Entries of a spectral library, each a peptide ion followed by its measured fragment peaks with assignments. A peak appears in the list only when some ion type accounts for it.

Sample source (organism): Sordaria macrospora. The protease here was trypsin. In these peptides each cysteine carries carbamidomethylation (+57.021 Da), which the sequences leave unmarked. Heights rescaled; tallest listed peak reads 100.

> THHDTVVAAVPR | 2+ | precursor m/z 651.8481
MZ: 110.072; intensity: 42; annotation: imm(H)
MZ: 175.119; intensity: 6; annotation: y1
MZ: 211.120; intensity: 6; annotation: a2
MZ: 221.104; intensity: 3; annotation: b2-H2O
MZ: 239.113; intensity: 75; annotation: b2
MZ: 253.093; intensity: 22; annotation: int(HD)
MZ: 255.146; intensity: 9; annotation: y2-NH3
MZ: 272.172; intensity: 10; annotation: y2
MZ: 354.141; intensity: 3; annotation: int(HDT)
MZ: 358.163; intensity: 10; annotation: b3-H2O
MZ: 371.240; intensity: 3; annotation: y3
MZ: 376.173; intensity: 17; annotation: b3
MZ: 442.276; intensity: 8; annotation: y4
MZ: 453.212; intensity: 3; annotation: int(HDTV)
MZ: 491.202; intensity: 6; annotation: b4
MZ: 513.312; intensity: 15; annotation: y5
MZ: 523.790; intensity: 11; annotation: y10-H2O^2
MZ: 532.795; intensity: 58; annotation: y10^2
MZ: 601.327; intensity: 11; annotation: y11^2
MZ: 691.315; intensity: 4; annotation: b6
MZ: 711.449; intensity: 16; annotation: y7
MZ: 812.500; intensity: 52; annotation: y8
MZ: 909.522; intensity: 3; annotation: y9-H2O
MZ: 927.523; intensity: 95; annotation: y9
MZ: 1064.583; intensity: 100; annotation: y10
Probability correct: 99%

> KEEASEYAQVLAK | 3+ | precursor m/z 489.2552
MZ: 101.070; intensity: 6; annotation: imm(Q)
MZ: 102.055; intensity: 15; annotation: imm(E)
MZ: 129.103; intensity: 16; annotation: y1-H2O
MZ: 130.086; intensity: 9; annotation: y1-NH3
MZ: 136.075; intensity: 100; annotation: imm(Y)
MZ: 147.113; intensity: 17; annotation: y1
MZ: 199.071; intensity: 8; annotation: int(SE-H2O)
MZ: 200.103; intensity: 12; annotation: int(AQ)
MZ: 200.137; intensity: 6; annotation: y2-H2O
MZ: 207.113; intensity: 7; annotation: int(YA-CO)
MZ: 217.082; intensity: 2; annotation: int(SE)
MZ: 218.150; intensity: 23; annotation: y2
MZ: 228.134; intensity: 6; annotation: int(QV)
MZ: 235.107; intensity: 5; annotation: int(YA)
MZ: 240.134; intensity: 5; annotation: b2-H2O
MZ: 258.145; intensity: 5; annotation: b2
MZ: 299.171; intensity: 12; annotation: int(AQV)
MZ: 331.233; intensity: 22; annotation: y3
MZ: 341.217; intensity: 2; annotation: int(QVL)
MZ: 363.166; intensity: 6; annotation: int(YAQ)
MZ: 369.177; intensity: 5; annotation: b3-H2O
MZ: 387.183; intensity: 5; annotation: b3
MZ: 412.255; intensity: 5; annotation: int(AQVL)
MZ: 417.161; intensity: 2; annotation: int(EEAS)
MZ: 430.302; intensity: 24; annotation: y4
MZ: 440.215; intensity: 2; annotation: b4-H2O
MZ: 458.224; intensity: 9; annotation: b4
MZ: 462.232; intensity: 4; annotation: int(YAQV)
MZ: 527.246; intensity: 12; annotation: b5-H2O
MZ: 541.334; intensity: 19; annotation: y5-NH3
MZ: 545.257; intensity: 12; annotation: b5
MZ: 558.361; intensity: 30; annotation: y5
MZ: 612.371; intensity: 7; annotation: y6-NH3
MZ: 629.397; intensity: 55; annotation: y6
MZ: 646.300; intensity: 2; annotation: a6
MZ: 656.290; intensity: 12; annotation: b6-H2O
MZ: 674.298; intensity: 62; annotation: b6
MZ: 775.437; intensity: 2; annotation: y7-NH3
MZ: 792.463; intensity: 20; annotation: y7
MZ: 819.346; intensity: 6; annotation: b7-H2O
MZ: 837.363; intensity: 26; annotation: b7
MZ: 908.388; intensity: 3; annotation: b8
MZ: 1036.457; intensity: 5; annotation: b9
Probability correct: 99%